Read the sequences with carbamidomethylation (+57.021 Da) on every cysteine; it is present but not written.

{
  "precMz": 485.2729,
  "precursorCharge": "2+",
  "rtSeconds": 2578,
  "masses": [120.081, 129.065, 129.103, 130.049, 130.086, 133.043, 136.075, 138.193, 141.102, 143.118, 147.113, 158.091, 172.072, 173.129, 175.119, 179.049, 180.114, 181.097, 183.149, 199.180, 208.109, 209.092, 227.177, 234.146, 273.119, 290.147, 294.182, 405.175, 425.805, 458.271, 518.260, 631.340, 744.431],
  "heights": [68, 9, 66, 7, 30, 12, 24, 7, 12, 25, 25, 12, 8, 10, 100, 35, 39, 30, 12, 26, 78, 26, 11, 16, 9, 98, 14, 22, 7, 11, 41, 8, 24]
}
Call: QPLLLDDR [0.99]
Theoretical neutral mass: 968.5291 Da | Error: +2.2 ppm | Bond coverage: 6 of 7 | Protein match: Neogenin (NEO1, Q92859) | Residues: 190-197 | Organism: Homo sapiens | Neutral mass: 968.531 Da
Peaks accounted for:
y1-17 158.091
y1 175.119
internal LL-28 199.180
b2-18 208.109
b2-17 209.092
internal LL 227.177
y2-17 273.119
y2 290.147
y3 405.175
y4 518.260
y5 631.340
y6 744.431

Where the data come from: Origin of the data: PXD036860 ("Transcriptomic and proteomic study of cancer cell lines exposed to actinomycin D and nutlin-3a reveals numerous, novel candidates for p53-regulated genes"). Taxonomy: Homo sapiens. The sample: strain: A549; time: 48 h; medium: DMEM + 10% FBS 24 h, then serum-free DMEM 24 h. The digestion used trypsin. Fragment spectra were generated by HCD and measured on Q Exactive.